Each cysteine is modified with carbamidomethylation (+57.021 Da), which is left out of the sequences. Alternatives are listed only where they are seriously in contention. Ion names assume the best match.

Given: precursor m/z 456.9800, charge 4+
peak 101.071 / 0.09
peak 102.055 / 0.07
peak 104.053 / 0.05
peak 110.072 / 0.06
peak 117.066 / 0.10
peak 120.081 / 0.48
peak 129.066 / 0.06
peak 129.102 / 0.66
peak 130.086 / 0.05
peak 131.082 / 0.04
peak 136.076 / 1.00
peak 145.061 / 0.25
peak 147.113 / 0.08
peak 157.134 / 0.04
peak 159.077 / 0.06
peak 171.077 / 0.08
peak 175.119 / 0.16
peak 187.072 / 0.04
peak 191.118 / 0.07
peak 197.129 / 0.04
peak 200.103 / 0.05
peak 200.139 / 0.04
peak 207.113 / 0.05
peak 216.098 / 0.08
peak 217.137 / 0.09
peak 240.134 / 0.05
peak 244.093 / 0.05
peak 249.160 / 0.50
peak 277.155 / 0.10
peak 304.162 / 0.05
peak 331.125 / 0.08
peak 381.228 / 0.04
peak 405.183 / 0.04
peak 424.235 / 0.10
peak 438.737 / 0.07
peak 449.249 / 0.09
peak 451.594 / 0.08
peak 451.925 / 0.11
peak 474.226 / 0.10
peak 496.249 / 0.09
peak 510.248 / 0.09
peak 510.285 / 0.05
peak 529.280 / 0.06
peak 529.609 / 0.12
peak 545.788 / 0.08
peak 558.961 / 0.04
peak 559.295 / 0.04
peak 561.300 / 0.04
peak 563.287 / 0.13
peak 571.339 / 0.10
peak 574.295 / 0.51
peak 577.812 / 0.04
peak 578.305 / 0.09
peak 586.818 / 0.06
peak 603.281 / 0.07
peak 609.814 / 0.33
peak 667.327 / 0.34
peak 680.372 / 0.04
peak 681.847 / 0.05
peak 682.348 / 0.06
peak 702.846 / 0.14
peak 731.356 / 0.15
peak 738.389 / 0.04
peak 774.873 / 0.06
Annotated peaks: 147.113 (y1), 438.737 (y8²⁺), 496.249 (y9²⁺), 545.788 (y10²⁺), 574.295 (y11²⁺), 609.814 (y12²⁺), 667.327 (y13²⁺), 702.846 (y14²⁺), 731.356 (y15²⁺), 774.873 (y16²⁺), 277.155 (b2), 129.102 (y1-H2O), 130.086 (y1-NH3), 249.160 (a2), 101.071 (int. GA-CO), 117.066 (int. SG-CO), 129.066 (int. GA), 145.061 (int. SG), 159.077 (int. AD-CO), 187.072 (int. AD), 216.098 (int. SGA), 244.093 (int. GAD), 331.125 (int. SGAD), 102.055 (imm. E), 136.076 (imm. Y)
Assignment: YLSGADAGVDRGSESGRK 90%
Elemental formula: C74H121N25O29; Calculated monoisotopic mass: 1823.8762 Da; Error: +8.0 ppm; Matched intensity: 62%

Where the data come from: Organism of origin: Homo sapiens. Sample details: strain: K562; material: nuclear fraction; extract: total protein; method: nanoLC-MS/MS Q Exactive Plus, data-dependent. Digestion: trypsin. Ions fragmented via HCD.